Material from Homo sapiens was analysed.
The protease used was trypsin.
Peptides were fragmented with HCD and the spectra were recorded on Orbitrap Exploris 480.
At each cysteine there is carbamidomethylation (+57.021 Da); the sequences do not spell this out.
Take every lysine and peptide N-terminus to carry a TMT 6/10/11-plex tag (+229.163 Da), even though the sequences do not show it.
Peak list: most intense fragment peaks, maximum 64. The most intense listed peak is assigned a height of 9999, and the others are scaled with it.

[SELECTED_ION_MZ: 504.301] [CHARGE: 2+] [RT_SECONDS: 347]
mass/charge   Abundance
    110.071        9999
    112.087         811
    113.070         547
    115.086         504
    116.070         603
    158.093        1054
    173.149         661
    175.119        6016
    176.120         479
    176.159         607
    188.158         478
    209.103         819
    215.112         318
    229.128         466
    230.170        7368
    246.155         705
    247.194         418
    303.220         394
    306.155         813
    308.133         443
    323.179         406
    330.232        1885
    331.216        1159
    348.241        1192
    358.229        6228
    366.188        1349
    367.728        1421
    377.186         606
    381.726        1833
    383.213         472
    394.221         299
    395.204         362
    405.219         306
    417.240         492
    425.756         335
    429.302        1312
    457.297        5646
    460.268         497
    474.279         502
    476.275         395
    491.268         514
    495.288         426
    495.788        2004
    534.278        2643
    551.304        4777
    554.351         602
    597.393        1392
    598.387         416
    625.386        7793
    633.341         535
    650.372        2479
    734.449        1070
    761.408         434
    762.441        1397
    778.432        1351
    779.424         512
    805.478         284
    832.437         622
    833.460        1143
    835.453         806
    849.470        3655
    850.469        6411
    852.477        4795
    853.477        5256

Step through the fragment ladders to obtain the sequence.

From precursor m/z 504.301 and charge 2+, the neutral mass comes to 1006.587 Da.

y ladder, starting at 19.018 for water plus a proton, read from the C-terminus:
y1 175.119: +156.101 = R
y2 246.155: +71.036 = A
y3 383.213: +137.058 = H
y5 551.304: +168.091 = perhaps A + P (order unknown)
y6 650.372: +99.068 = V
Spacing between the final y ion and MH+: 357.22 = Q with the terminal +229.16

b series, N-terminal residue first, counted from a proton (1.007):
b1 358.229: +357.222 = Q with the terminal +229.16
b2 457.297: +99.068 = V
b3 554.351: +97.054 = P
b4 625.386: +71.035 = A
b5 762.441: +137.055 = H
Mass difference, last b ion to MH+ minus H2O: 227.14 = perhaps A + R, or L/I + N, or Q + V (order unknown)

The peptide matched here is QVPAHAR; its mass is calculated as 1006.588 Da.

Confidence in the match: 99%
Marked peaks: 175.119 (y1 +R); 246.155 (y2 +A); 383.213 (y3 +H); 551.304 (y5 +PA); 650.372 (y6 +V); 358.229 (b1 +Q); 457.297 (b2 +V); 554.351 (b3 +P); 625.386 (b4 +A); 762.441 (b5 +H); 381.726 (b5(2+)); 417.240 (b6(2+) +A); 158.093 (y1-NH3); 229.128 (y2-NH3); 366.188 (y3-NH3); 534.278 (y5-NH3); 633.341 (y6-NH3); 330.232 (a1); 429.302 (a2); 597.393 (a4); 734.449 (a5); 495.788 (precursor-NH3(2+)); 209.103 (internal AH); 306.155 (internal PAH); 110.071 (imm. H); 112.087 (imm. R-NH3); 230.170 (cleaved tag); 176.120 (y1 13C)